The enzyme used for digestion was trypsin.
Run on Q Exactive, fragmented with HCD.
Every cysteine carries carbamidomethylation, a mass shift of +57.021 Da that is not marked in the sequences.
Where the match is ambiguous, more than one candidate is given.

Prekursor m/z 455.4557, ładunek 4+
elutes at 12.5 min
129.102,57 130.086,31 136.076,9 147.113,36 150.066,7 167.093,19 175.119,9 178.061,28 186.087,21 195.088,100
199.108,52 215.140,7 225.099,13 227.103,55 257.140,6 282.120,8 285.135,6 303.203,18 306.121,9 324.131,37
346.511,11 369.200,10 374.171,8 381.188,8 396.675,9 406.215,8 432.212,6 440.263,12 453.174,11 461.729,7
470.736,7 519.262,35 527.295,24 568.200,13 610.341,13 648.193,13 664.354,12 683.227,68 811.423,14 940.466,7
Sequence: GHEEDDVPEFHSHGVK
P(correct): 99%
Next best: none found
Elemental formula: C78H111N23O28
Monoisotopic mass: 1817.7969 Da
Share of listed intensity explained: 84%
Residues whose order the peaks leave open: G1-H2, G14-V15
Fragment assignments: 129.102 -> y1-H2O, 130.086 -> y1-NH3, 147.113 -> y1, 167.093 -> a2, 195.088 -> b2, 199.108 -> int. PE-CO, 225.099 -> int. HS, 227.103 -> int. PE, 257.140 -> int. FH-CO, 282.120 -> int. SHG, 285.135 -> int. FH, 303.203 -> y3, 306.121 -> b3-H2O, 324.131 -> b3, 346.511 -> y9 3+, 374.171 -> int. PEF, 381.188 -> int. SHGV, 406.215 -> y7 2+, 440.263 -> y4, 453.174 -> b4, 461.729 -> y8-H2O 2+, 470.736 -> y8 2+, 519.262 -> y9 2+, 527.295 -> y5, 568.200 -> b5, 664.354 -> y6, 683.227 -> b6, 811.423 -> y7, 940.466 -> y8